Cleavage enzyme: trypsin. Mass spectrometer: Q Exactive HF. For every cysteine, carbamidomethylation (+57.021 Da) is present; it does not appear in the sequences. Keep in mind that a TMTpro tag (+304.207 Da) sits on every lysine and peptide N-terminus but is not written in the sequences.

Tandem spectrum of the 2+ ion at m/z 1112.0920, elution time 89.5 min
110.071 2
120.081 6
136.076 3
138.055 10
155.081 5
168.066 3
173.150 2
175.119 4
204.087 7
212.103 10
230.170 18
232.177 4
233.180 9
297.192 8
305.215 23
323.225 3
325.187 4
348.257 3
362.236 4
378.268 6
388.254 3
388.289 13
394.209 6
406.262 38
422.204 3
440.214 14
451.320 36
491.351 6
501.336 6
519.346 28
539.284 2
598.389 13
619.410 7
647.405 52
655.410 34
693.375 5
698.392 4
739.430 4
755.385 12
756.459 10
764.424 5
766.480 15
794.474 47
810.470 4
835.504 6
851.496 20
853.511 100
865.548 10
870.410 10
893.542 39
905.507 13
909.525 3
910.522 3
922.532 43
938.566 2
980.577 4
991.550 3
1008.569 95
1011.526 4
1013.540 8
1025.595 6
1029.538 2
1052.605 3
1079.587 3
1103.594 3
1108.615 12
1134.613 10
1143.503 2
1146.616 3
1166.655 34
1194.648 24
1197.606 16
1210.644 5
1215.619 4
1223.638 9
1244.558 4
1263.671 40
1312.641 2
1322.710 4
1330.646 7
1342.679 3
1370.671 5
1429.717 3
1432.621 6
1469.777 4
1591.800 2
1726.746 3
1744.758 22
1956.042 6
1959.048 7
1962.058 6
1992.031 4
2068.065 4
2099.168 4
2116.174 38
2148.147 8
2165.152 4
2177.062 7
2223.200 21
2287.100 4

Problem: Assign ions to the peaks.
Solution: {"451.320": "y1", "598.389": "y2", "655.410": "y3", "756.459": "y4", "853.511": "y5", "1013.540": "y6", "1215.619": "y7", "1330.646": "y8", "1429.717": "y9", "406.262": "b1", "519.346": "b2", "647.405": "b3", "794.474": "b4", "893.542": "b5", "1008.569": "b6", "1210.644": "b7", "1370.671": "b8", "739.430": "y4-NH3", "835.504": "y5-H2O", "1197.606": "y7-H2O", "1312.641": "y8-H2O", "501.336": "b2-H2O", "991.550": "b6-NH3", "378.268": "a1", "491.351": "a2", "619.410": "a3", "766.480": "a4", "865.548": "a5", "980.577": "a6", "1342.679": "a8", "120.081": "F immonium", "305.215": "cleaved tag"}

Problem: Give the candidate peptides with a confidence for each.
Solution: TIQFVDW[+15.9949]CPTGFK
ID confidence: 0.90

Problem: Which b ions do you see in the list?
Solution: b1, b2, b3, b4, b5, b6, b7 and b8.

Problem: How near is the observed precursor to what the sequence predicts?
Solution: Calculated m/z: 1112.0918; error: +0.2 ppm.

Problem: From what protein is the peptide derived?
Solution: Tubulin alpha-8 chain (Tuba8, Q6AY56), residues 340 to 352; it is shared, with other genes numbering 5.

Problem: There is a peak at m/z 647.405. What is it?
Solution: Ion: b3. m/z: 647.405. Corresponds to the first 3 residues (TIQ), charge 1+.